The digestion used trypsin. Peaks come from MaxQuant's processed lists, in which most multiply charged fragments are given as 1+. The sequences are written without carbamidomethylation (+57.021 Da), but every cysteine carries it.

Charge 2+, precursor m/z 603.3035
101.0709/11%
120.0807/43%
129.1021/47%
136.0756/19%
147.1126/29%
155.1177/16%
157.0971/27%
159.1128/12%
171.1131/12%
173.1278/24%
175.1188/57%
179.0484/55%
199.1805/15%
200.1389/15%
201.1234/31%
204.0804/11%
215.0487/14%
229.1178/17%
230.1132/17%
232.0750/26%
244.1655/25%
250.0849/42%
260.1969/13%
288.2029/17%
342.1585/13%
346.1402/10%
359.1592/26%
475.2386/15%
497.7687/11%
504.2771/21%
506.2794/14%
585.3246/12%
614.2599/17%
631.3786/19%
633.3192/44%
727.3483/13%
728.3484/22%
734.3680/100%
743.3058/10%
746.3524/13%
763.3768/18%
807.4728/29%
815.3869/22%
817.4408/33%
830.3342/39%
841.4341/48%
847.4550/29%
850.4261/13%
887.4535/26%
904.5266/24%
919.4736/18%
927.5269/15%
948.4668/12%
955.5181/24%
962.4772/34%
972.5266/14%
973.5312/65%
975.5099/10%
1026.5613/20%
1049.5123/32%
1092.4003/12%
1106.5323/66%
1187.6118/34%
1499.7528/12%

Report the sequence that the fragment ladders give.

The precursor, m/z 603.3035 with charge state 2+, has neutral mass 1204.592 Da.

y series read C-terminus first; origin at water plus a proton (19.018):
y1 175.1188: +156.1010 = R
y2 288.2029: +113.0841 = L/I
y4 504.2771: +216.0742 = a gap that could be D + T, or E + S
y5 633.3192: +129.0421 = E
y6 734.3680: +101.0488 = T
y7 847.4550: +113.0870 = L/I
y8 962.4772: +115.0222 = D
y9 1049.5123: +87.0351 = S
y10 1106.5323: +57.0200 = G
From the last y ion to the whole peptide (MH+): 99.07 = V

b series from the N-terminal end, starting value H+ (1.007):
b ion 157.0971: +156.0898 = a gap that could be R, or G + V
b ion 359.1592: +202.0621 = a gap that could be A + M, or D + S

These steps get as far as VGSDLTE(216.0742 Da)LR, leaving the gaps open. L is written for L/I.

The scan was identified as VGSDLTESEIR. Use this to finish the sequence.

216.0742 Da is SE, whose residues add up to 216.075.
Total: 1204.594 Da calculated, 1204.592 Da from the precursor.

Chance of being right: 99%
Explained peaks:
- a(2), 129.1021
- b(2), 157.0971
- y(1), 175.1188
- y(2), 288.2029
- b(4), 359.1592
- y(4), 504.2771
- y(5), 633.3192
- y(6), 734.3680
- y(7), 847.4550
- y(8), 962.4772
- y(9), 1049.5123
- y(10), 1106.5323